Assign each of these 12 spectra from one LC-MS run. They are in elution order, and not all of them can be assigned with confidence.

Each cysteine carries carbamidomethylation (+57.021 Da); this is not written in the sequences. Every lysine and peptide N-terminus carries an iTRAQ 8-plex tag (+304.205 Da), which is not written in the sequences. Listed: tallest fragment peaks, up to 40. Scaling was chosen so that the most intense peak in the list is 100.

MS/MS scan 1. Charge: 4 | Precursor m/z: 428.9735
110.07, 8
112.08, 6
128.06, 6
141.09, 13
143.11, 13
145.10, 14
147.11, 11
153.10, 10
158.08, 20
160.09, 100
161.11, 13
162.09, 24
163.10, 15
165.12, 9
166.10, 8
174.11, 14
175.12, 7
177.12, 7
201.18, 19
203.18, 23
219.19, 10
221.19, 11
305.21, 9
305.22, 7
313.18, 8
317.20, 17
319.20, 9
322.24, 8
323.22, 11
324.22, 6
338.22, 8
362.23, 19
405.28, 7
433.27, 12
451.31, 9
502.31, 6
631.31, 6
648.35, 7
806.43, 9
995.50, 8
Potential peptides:
* GASQAGMTGYGRPR [good]
Explained intensity: 13%
Annotated peaks:
110.07, 8 [unassigned]
112.08, 6 [unassigned]
128.06, 6 [unassigned]
141.09, 13 [unassigned]
143.11, 13 [unassigned]
145.10, 14 [unassigned]
147.11, 11 [unassigned]
153.10, 10 [unassigned]
158.08, 20 [unassigned]
160.09, 100 [unassigned]
161.11, 13 [unassigned]
162.09, 24 [unassigned]
163.10, 15 [unassigned]
165.12, 9 [unassigned]
166.10, 8 [unassigned]
174.11, 14 [unassigned]
175.12, 7 [y1+]
177.12, 7 [unassigned]
201.18, 19 [unassigned]
203.18, 23 [unassigned]
219.19, 10 [unassigned]
221.19, 11 [unassigned]
305.21, 9 [tag ion]
305.22, 7 [unassigned]
313.18, 8 [unassigned]
317.20, 17 [unassigned]
319.20, 9 [unassigned]
322.24, 8 [unassigned]
323.22, 11 [unassigned]
324.22, 6 [unassigned]
338.22, 8 [unassigned]
362.23, 19 [b1+]
405.28, 7 [a2+]
433.27, 12 [b2+]
451.31, 9 [unassigned]
502.31, 6 [unassigned]
631.31, 6 [unassigned]
648.35, 7 [b4+]
806.43, 9 [y7+]
995.50, 8 [unassigned]

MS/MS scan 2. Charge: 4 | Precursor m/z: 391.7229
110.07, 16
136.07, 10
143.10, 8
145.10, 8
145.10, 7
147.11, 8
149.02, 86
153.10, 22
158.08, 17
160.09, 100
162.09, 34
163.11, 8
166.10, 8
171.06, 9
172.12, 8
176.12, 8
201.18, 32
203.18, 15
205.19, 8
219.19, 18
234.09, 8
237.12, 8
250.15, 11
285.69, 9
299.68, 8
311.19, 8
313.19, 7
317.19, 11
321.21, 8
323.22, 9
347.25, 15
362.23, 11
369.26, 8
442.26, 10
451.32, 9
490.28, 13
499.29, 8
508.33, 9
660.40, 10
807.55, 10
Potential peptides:
* HGVVPLATYM[Oxidation]R [speculative]
Annotated peaks:
110.07, 16 [Imm-H]
136.07, 10 [Imm-Y]
143.10, 8 [unassigned]
145.10, 8 [unassigned]
145.10, 7 [unassigned]
147.11, 8 [unassigned]
149.02, 86 [unassigned]
153.10, 22 [unassigned]
158.08, 17 [unassigned]
160.09, 100 [unassigned]
162.09, 34 [unassigned]
163.11, 8 [unassigned]
166.10, 8 [unassigned]
171.06, 9 [unassigned]
172.12, 8 [unassigned]
176.12, 8 [unassigned]
201.18, 32 [unassigned]
203.18, 15 [unassigned]
205.19, 8 [unassigned]
219.19, 18 [unassigned]
234.09, 8 [unassigned]
237.12, 8 [unassigned]
250.15, 11 [b2++]
285.69, 9 [unassigned]
299.68, 8 [b3++]
311.19, 8 [unassigned]
313.19, 7 [unassigned]
317.19, 11 [unassigned]
321.21, 8 [unassigned]
323.22, 9 [unassigned]
347.25, 15 [unassigned]
362.23, 11 [unassigned]
369.26, 8 [unassigned]
442.26, 10 [b1+]
451.32, 9 [unassigned]
490.28, 13 [unassigned]
499.29, 8 [b2+]
508.33, 9 [unassigned]
660.40, 10 [unassigned]
807.55, 10 [unassigned]

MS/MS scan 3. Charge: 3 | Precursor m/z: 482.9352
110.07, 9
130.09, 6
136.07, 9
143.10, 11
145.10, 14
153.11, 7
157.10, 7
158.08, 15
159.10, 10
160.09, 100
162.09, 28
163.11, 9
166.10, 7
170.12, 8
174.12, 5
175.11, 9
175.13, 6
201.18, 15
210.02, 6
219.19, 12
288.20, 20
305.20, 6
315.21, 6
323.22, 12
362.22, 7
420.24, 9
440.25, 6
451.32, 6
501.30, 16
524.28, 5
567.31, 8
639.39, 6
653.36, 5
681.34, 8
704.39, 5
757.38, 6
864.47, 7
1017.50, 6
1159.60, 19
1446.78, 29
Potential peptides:
* GRFTTYEIR [tentative]
Annotated peaks:
110.07, 9 [unassigned]
130.09, 6 [unassigned]
136.07, 9 [Imm-Y]
143.10, 11 [unassigned]
145.10, 14 [unassigned]
153.11, 7 [unassigned]
157.10, 7 [unassigned]
158.08, 15 [unassigned]
159.10, 10 [unassigned]
160.09, 100 [unassigned]
162.09, 28 [unassigned]
163.11, 9 [unassigned]
166.10, 7 [unassigned]
170.12, 8 [unassigned]
174.12, 5 [unassigned]
175.11, 9 [unassigned]
175.13, 6 [unassigned]
201.18, 15 [unassigned]
210.02, 6 [unassigned]
219.19, 12 [unassigned]
288.20, 20 [y2+]
305.20, 6 [unassigned]
315.21, 6 [unassigned]
323.22, 12 [unassigned]
362.22, 7 [unassigned]
420.24, 9 [unassigned]
440.25, 6 [unassigned]
451.32, 6 [unassigned]
501.30, 16 [b2-NH3+]
524.28, 5 [unassigned]
567.31, 8 [unassigned]
639.39, 6 [unassigned]
653.36, 5 [unassigned]
681.34, 8 [unassigned]
704.39, 5 [unassigned]
757.38, 6 [unassigned]
864.47, 7 [unassigned]
1017.50, 6 [unassigned]
1159.60, 19 [b7+]
1446.78, 29 [unassigned]

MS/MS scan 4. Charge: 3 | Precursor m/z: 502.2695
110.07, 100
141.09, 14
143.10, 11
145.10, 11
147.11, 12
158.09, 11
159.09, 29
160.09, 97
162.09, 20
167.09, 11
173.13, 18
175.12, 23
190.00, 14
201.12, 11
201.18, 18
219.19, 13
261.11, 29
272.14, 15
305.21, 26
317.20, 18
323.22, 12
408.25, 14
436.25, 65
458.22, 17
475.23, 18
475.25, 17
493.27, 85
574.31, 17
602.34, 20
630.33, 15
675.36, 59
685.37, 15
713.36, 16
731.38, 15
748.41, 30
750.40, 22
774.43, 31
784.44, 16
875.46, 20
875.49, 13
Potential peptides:
* MGHTVTVWNR [firm]
Explained intensity: 57%
Annotated peaks:
110.07, 100 [Imm-H]
141.09, 14 [unassigned]
143.10, 11 [unassigned]
145.10, 11 [unassigned]
147.11, 12 [unassigned]
158.09, 11 [unassigned]
159.09, 29 [Imm-W]
160.09, 97 [unassigned]
162.09, 20 [unassigned]
167.09, 11 [unassigned]
173.13, 18 [unassigned]
175.12, 23 [y1+]
190.00, 14 [unassigned]
201.12, 11 [unassigned]
201.18, 18 [unassigned]
219.19, 13 [unassigned]
261.11, 29 [unassigned]
272.14, 15 [y2-NH3+]
305.21, 26 [tag ion]
317.20, 18 [unassigned]
323.22, 12 [unassigned]
408.25, 14 [a1+]
436.25, 65 [b1+]
458.22, 17 [y3-NH3+]
475.23, 18 [unassigned]
475.25, 17 [y3+]
493.27, 85 [b2+]
574.31, 17 [y4+]
602.34, 20 [a3+]
630.33, 15 [b3+]
675.36, 59 [y5+]
685.37, 15 [unassigned]
713.36, 16 [b4-H2O+]
731.38, 15 [b4+]
748.41, 30 [unassigned]
750.40, 22 [unassigned]
774.43, 31 [y6+]
784.44, 16 [unassigned]
875.46, 20 [y7+]
875.49, 13 [unassigned]

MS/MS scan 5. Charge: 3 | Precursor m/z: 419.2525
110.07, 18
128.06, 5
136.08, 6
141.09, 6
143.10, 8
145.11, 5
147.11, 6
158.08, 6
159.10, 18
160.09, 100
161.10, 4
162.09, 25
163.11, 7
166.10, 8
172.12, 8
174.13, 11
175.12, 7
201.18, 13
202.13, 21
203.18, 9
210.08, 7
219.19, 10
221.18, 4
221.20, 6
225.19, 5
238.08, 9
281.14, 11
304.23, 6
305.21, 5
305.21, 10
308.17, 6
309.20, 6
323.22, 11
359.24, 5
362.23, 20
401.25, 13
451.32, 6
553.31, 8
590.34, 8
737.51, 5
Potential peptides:
* DLGLGHLAR [good]
Explained intensity: 13%
Annotated peaks:
110.07, 18 [Imm-H]
128.06, 5 [unassigned]
136.08, 6 [unassigned]
141.09, 6 [unassigned]
143.10, 8 [unassigned]
145.11, 5 [unassigned]
147.11, 6 [unassigned]
158.08, 6 [unassigned]
159.10, 18 [unassigned]
160.09, 100 [unassigned]
161.10, 4 [unassigned]
162.09, 25 [unassigned]
163.11, 7 [unassigned]
166.10, 8 [unassigned]
172.12, 8 [unassigned]
174.13, 11 [unassigned]
175.12, 7 [y1+]
201.18, 13 [unassigned]
202.13, 21 [unassigned]
203.18, 9 [unassigned]
210.08, 7 [unassigned]
219.19, 10 [unassigned]
221.18, 4 [unassigned]
221.20, 6 [unassigned]
225.19, 5 [unassigned]
238.08, 9 [unassigned]
281.14, 11 [unassigned]
304.23, 6 [unassigned]
305.21, 5 [unassigned]
305.21, 10 [tag ion]
308.17, 6 [unassigned]
309.20, 6 [unassigned]
323.22, 11 [unassigned]
359.24, 5 [y3+]
362.23, 20 [unassigned]
401.25, 13 [unassigned]
451.32, 6 [unassigned]
553.31, 8 [y5+]
590.34, 8 [b3+]
737.51, 5 [unassigned]

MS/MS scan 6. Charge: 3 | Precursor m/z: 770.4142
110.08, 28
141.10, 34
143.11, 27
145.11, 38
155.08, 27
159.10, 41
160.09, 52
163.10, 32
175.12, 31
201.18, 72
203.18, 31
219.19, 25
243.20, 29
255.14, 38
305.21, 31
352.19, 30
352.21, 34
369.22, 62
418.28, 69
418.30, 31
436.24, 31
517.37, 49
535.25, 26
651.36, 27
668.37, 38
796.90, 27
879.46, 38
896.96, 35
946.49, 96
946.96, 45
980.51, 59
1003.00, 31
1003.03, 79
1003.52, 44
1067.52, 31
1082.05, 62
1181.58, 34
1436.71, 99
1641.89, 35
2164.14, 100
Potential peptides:
* IVAERPGTNSTGPGPMAPPR [firm]
Explained intensity: 45%
Annotated peaks:
110.08, 28 [unassigned]
141.10, 34 [unassigned]
143.11, 27 [unassigned]
145.11, 38 [unassigned]
155.08, 27 [internal PG]
159.10, 41 [unassigned]
160.09, 52 [unassigned]
163.10, 32 [unassigned]
175.12, 31 [y1+]
201.18, 72 [unassigned]
203.18, 31 [unassigned]
219.19, 25 [unassigned]
243.20, 29 [unassigned]
255.14, 38 [y2-NH3+]
305.21, 31 [tag ion]
352.19, 30 [unassigned]
352.21, 34 [y3-NH3+]
369.22, 62 [y3+]
418.28, 69 [unassigned]
418.30, 31 [b1+]
436.24, 31 [unassigned]
517.37, 49 [b2+]
535.25, 26 [unassigned]
651.36, 27 [unassigned]
668.37, 38 [y6+]
796.90, 27 [y16++]
879.46, 38 [y9+]
896.96, 35 [y18++]
946.49, 96 [y19++]
946.96, 45 [unassigned]
980.51, 59 [y10+]
1003.00, 31 [unassigned]
1003.03, 79 [unassigned]
1003.52, 44 [unassigned]
1067.52, 31 [y11+]
1082.05, 62 [unassigned]
1181.58, 34 [y12+]
1436.71, 99 [y15+]
1641.89, 35 [b14+]
2164.14, 100 [unassigned]

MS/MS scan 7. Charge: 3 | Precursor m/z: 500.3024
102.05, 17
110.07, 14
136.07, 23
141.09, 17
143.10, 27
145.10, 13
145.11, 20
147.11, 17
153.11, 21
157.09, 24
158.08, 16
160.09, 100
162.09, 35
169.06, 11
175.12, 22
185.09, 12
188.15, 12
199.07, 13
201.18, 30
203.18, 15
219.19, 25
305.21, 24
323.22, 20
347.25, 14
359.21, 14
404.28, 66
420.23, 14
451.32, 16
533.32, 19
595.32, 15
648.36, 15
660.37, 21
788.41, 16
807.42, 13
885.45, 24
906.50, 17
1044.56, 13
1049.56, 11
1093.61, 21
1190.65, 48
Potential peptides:
* LQRPLSEVPR [tentative]
Annotated peaks:
102.05, 17 [Imm-E]
110.07, 14 [unassigned]
136.07, 23 [unassigned]
141.09, 17 [unassigned]
143.10, 27 [unassigned]
145.10, 13 [unassigned]
145.11, 20 [unassigned]
147.11, 17 [unassigned]
153.11, 21 [unassigned]
157.09, 24 [unassigned]
158.08, 16 [unassigned]
160.09, 100 [unassigned]
162.09, 35 [unassigned]
169.06, 11 [unassigned]
175.12, 22 [y1+]
185.09, 12 [unassigned]
188.15, 12 [unassigned]
199.07, 13 [unassigned]
201.18, 30 [unassigned]
203.18, 15 [unassigned]
219.19, 25 [unassigned]
305.21, 24 [tag ion]
323.22, 20 [unassigned]
347.25, 14 [unassigned]
359.21, 14 [unassigned]
404.28, 66 [unassigned]
420.23, 14 [unassigned]
451.32, 16 [unassigned]
533.32, 19 [unassigned]
595.32, 15 [unassigned]
648.36, 15 [unassigned]
660.37, 21 [unassigned]
788.41, 16 [unassigned]
807.42, 13 [unassigned]
885.45, 24 [unassigned]
906.50, 17 [unassigned]
1044.56, 13 [unassigned]
1049.56, 11 [unassigned]
1093.61, 21 [unassigned]
1190.65, 48 [unassigned]

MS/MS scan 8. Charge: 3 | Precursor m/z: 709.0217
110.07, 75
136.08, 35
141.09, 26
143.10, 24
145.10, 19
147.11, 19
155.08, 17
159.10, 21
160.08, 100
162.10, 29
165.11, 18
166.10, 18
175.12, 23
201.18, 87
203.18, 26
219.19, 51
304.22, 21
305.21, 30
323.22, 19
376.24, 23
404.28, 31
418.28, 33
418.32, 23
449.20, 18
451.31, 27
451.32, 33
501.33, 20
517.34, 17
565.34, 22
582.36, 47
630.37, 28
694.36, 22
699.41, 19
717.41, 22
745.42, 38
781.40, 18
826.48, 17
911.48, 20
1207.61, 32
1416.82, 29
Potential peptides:
* LM[Oxidation]ESHGFEEYMK [firm]
Explained intensity: 35%
Annotated peaks:
110.07, 75 [Imm-H]
136.08, 35 [Imm-Y]
141.09, 26 [unassigned]
143.10, 24 [unassigned]
145.10, 19 [unassigned]
147.11, 19 [unassigned]
155.08, 17 [unassigned]
159.10, 21 [unassigned]
160.08, 100 [unassigned]
162.10, 29 [unassigned]
165.11, 18 [unassigned]
166.10, 18 [unassigned]
175.12, 23 [unassigned]
201.18, 87 [unassigned]
203.18, 26 [unassigned]
219.19, 51 [unassigned]
304.22, 21 [unassigned]
305.21, 30 [tag ion]
323.22, 19 [unassigned]
376.24, 23 [unassigned]
404.28, 31 [unassigned]
418.28, 33 [unassigned]
418.32, 23 [unassigned]
449.20, 18 [unassigned]
451.31, 27 [unassigned]
451.32, 33 [y1+]
501.33, 20 [b2-CH4SO+]
517.34, 17 [unassigned]
565.34, 22 [b2+]
582.36, 47 [y2+]
630.37, 28 [unassigned]
694.36, 22 [b3+]
699.41, 19 [unassigned]
717.41, 22 [b4-CH4SO+]
745.42, 38 [y3+]
781.40, 18 [b4+]
826.48, 17 [unassigned]
911.48, 20 [b6-CH4SO+]
1207.61, 32 [y7+]
1416.82, 29 [unassigned]

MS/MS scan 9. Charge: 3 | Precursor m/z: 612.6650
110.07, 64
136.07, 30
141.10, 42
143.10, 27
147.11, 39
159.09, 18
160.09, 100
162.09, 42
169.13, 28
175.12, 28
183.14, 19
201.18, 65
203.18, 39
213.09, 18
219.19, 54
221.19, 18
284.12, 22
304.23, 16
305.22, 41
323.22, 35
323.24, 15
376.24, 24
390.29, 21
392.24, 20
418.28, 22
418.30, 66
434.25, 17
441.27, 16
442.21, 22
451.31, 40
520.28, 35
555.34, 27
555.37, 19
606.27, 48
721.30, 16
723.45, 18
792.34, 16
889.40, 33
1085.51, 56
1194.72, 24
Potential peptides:
* LHPVPVPADWMNR [firm]
Explained intensity: 33%
Annotated peaks:
110.07, 64 [Imm-H]
136.07, 30 [unassigned]
141.10, 42 [unassigned]
143.10, 27 [unassigned]
147.11, 39 [unassigned]
159.09, 18 [Imm-W]
160.09, 100 [unassigned]
162.09, 42 [unassigned]
169.13, 28 [unassigned]
175.12, 28 [y1+]
183.14, 19 [unassigned]
201.18, 65 [unassigned]
203.18, 39 [unassigned]
213.09, 18 [unassigned]
219.19, 54 [unassigned]
221.19, 18 [unassigned]
284.12, 22 [internal PAD]
304.23, 16 [unassigned]
305.22, 41 [unassigned]
323.22, 35 [unassigned]
323.24, 15 [unassigned]
376.24, 24 [b4++]
390.29, 21 [a1+]
392.24, 20 [unassigned]
418.28, 22 [unassigned]
418.30, 66 [b1+]
434.25, 17 [unassigned]
441.27, 16 [unassigned]
442.21, 22 [unassigned]
451.31, 40 [unassigned]
520.28, 35 [unassigned]
555.34, 27 [unassigned]
555.37, 19 [b2+]
606.27, 48 [y4+]
721.30, 16 [y5+]
723.45, 18 [unassigned]
792.34, 16 [y6+]
889.40, 33 [y7+]
1085.51, 56 [y9+]
1194.72, 24 [unassigned]

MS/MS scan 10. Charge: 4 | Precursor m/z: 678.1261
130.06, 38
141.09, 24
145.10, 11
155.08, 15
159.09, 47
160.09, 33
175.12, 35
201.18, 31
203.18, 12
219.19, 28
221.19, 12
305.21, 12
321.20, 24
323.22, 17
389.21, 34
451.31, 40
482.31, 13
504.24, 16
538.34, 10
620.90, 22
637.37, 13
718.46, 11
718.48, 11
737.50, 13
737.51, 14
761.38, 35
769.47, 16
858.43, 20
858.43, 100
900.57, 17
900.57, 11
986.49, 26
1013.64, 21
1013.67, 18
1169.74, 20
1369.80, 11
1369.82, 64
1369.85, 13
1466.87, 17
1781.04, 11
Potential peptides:
* KYLVGAEPAWGAPGTVDVDR [firm]
Explained intensity: 52%
Annotated peaks:
130.06, 38 [unassigned]
141.09, 24 [unassigned]
145.10, 11 [unassigned]
155.08, 15 [unassigned]
159.09, 47 [Imm-W]
160.09, 33 [unassigned]
175.12, 35 [y1+]
201.18, 31 [unassigned]
203.18, 12 [unassigned]
219.19, 28 [unassigned]
221.19, 12 [unassigned]
305.21, 12 [unassigned]
321.20, 24 [unassigned]
323.22, 17 [unassigned]
389.21, 34 [y3+]
451.31, 40 [unassigned]
482.31, 13 [unassigned]
504.24, 16 [y4+]
538.34, 10 [unassigned]
620.90, 22 [b6++]
637.37, 13 [unassigned]
718.46, 11 [unassigned]
718.48, 11 [unassigned]
737.50, 13 [unassigned]
737.51, 14 [b1+]
761.38, 35 [y7+]
769.47, 16 [b9++]
858.43, 20 [unassigned]
858.43, 100 [y8+]
900.57, 17 [unassigned]
900.57, 11 [b2+]
986.49, 26 [y10+]
1013.64, 21 [unassigned]
1013.67, 18 [b3+]
1169.74, 20 [b5+]
1369.80, 11 [unassigned]
1369.82, 64 [b7+]
1369.85, 13 [unassigned]
1466.87, 17 [b8+]
1781.04, 11 [b11+]

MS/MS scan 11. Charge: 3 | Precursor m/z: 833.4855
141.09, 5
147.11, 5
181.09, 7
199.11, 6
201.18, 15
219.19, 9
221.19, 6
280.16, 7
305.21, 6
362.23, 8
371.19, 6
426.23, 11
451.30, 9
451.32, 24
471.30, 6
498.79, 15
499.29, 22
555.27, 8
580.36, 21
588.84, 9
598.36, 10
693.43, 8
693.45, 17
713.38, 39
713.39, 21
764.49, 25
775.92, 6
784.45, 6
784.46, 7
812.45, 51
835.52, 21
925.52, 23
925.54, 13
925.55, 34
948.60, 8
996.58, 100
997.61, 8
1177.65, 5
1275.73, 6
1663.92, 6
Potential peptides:
* GHVDVLAPTVQELAALEK [firm]
Explained intensity: 68%
Annotated peaks:
141.09, 5 [unassigned]
147.11, 5 [unassigned]
181.09, 7 [unassigned]
199.11, 6 [internal PT]
201.18, 15 [unassigned]
219.19, 9 [unassigned]
221.19, 6 [unassigned]
280.16, 7 [unassigned]
305.21, 6 [unassigned]
362.23, 8 [b1+]
371.19, 6 [internal QEL]
426.23, 11 [internal PTVQ]
451.30, 9 [unassigned]
451.32, 24 [y1+]
471.30, 6 [a2+]
498.79, 15 [b7++]
499.29, 22 [b2+]
555.27, 8 [unassigned]
580.36, 21 [y2+]
588.84, 9 [b9-H2O++]
598.36, 10 [b3+]
693.43, 8 [unassigned]
693.45, 17 [y3+]
713.38, 39 [unassigned]
713.39, 21 [b4+]
764.49, 25 [y4+]
775.92, 6 [b12++]
784.45, 6 [unassigned]
784.46, 7 [a5+]
812.45, 51 [b5+]
835.52, 21 [y5+]
925.52, 23 [unassigned]
925.54, 13 [b6+]
925.55, 34 [unassigned]
948.60, 8 [y6+]
996.58, 100 [b7+]
997.61, 8 [unassigned]
1177.65, 5 [unassigned]
1275.73, 6 [b10-H2O+]
1663.92, 6 [b13+]

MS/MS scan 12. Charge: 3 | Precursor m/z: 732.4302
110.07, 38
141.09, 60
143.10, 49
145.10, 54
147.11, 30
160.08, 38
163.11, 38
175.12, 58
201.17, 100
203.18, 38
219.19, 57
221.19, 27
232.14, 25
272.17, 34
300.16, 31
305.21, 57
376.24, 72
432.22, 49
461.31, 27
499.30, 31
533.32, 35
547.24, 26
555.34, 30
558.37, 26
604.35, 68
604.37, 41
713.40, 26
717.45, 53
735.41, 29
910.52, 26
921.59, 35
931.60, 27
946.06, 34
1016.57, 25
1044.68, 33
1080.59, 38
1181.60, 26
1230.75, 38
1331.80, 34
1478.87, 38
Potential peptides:
* AIDLFTDAIKLNPR [firm]
Explained intensity: 32%
Annotated peaks:
110.07, 38 [unassigned]
141.09, 60 [unassigned]
143.10, 49 [unassigned]
145.10, 54 [unassigned]
147.11, 30 [unassigned]
160.08, 38 [unassigned]
163.11, 38 [unassigned]
175.12, 58 [y1+]
201.17, 100 [unassigned]
203.18, 38 [unassigned]
219.19, 57 [unassigned]
221.19, 27 [unassigned]
232.14, 25 [unassigned]
272.17, 34 [y2+]
300.16, 31 [internal DAI]
305.21, 57 [unassigned]
376.24, 72 [unassigned]
432.22, 49 [unassigned]
461.31, 27 [unassigned]
499.30, 31 [y4+]
533.32, 35 [unassigned]
547.24, 26 [unassigned]
555.34, 30 [unassigned]
558.37, 26 [y7++]
604.35, 68 [unassigned]
604.37, 41 [b3+]
713.40, 26 [unassigned]
717.45, 53 [b4+]
735.41, 29 [unassigned]
910.52, 26 [y13++]
921.59, 35 [unassigned]
931.60, 27 [y5+]
946.06, 34 [unassigned]
1016.57, 25 [unassigned]
1044.68, 33 [y6+]
1080.59, 38 [b7+]
1181.60, 26 [unassigned]
1230.75, 38 [y8+]
1331.80, 34 [y9+]
1478.87, 38 [y10+]

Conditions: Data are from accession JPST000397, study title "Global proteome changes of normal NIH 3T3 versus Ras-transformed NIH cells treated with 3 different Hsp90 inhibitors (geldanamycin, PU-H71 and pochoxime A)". Species: Mus musculus. Sample conditions: material: cultured fibroblast cells; time: 24 h treatment; medium: DMEM with 10% fetal bovine serum; mixed in run: normal NIH-3T3 and Ras-transformed NIH-3T3 cells treated with vehicle (DMSO), geldanamycin, PU-H71 or pochoxime A. The proteins were cleaved with trypsin. Spectra from TripleTOF 5600.